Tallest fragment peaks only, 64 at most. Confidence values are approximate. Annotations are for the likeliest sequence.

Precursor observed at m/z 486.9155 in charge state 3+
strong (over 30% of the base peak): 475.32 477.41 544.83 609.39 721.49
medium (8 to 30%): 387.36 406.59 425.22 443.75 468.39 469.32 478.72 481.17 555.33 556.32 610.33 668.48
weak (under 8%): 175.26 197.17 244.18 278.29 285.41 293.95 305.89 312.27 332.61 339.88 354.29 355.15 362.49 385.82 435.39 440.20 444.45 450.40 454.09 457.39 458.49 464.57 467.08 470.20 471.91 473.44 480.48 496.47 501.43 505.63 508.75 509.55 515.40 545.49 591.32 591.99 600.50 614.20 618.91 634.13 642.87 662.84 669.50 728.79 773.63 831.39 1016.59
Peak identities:
175.26 → y1 +R
312.27 → y2 +H
496.47 → y4 +AI
387.36 → y6++ +YN
443.75 → y7++ +I
501.43 → y8++ +D
544.83 → y9++ +S
609.39 → y10++ +E
406.59 → y10+++
642.87 → b11++
440.20 → b4-H2O
555.33 → b5-H2O
668.48 → b6-H2O
425.22 → y3 or b7++
481.17 → precursor-H2O+++
556.32 → b5-H2O isotope
669.50 → b6-H2O isotope
Peptide call: QLESDIYNAIHR, 99%
Chemical formula: C63H99N19O21
Calculated mass: 1457.7263 Da
Precursor error: -1.1 ppm
Cleavages seen: 8 of 11
Order not shown by the fragments: Q1-L2, Y7-N8, A9-I10

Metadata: The sample was obtained from Bacteroides thetaiotaomicron. Sample details: strain: 3731. Protease for the digest: trypsin. Fragmentation by CID; spectra measured on LTQ Orbitrap Classic. Fragments were measured at unit resolution, so match them within 0.5 m/z.